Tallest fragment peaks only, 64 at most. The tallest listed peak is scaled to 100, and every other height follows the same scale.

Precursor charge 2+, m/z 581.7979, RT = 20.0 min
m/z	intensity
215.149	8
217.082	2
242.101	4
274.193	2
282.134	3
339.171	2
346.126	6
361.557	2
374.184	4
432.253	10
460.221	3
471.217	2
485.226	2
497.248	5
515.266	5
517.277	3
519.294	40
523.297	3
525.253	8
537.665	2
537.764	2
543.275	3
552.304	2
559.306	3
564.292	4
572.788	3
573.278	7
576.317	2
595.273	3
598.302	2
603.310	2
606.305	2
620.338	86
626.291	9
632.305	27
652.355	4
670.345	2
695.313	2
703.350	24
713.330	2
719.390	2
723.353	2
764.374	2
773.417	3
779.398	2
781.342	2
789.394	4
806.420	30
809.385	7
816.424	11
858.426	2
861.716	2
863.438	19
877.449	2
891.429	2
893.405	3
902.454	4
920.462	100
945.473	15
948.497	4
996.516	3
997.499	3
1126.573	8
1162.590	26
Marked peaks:
432.253: y4
519.294: y5 +S
620.338: y6 +T
806.420: y7 +W
863.438: y8 +G
920.462: y9 +G
517.277: y10^2 +L
603.310: y6-NH3
789.394: y7-NH3
902.454: y9-H2O
339.171: b4-H2O
525.253: b5-H2O
626.291: b6-H2O
713.330: b7-H2O
572.788: parent-H2O^2
573.278: parent-NH3^2
1162.590: parent
Best match: ELGGWTSGTVR
Chance of being right: 99%
Precursor error: +2.9 ppm
Matched intensity: 63%
Cleavages seen: 7 of 10
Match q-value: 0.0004

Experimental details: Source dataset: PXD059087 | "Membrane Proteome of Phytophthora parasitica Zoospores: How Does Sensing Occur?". The biological material was derived from Phytophthora nicotianae. Protease: trypsin. MS used: timsTOF Pro.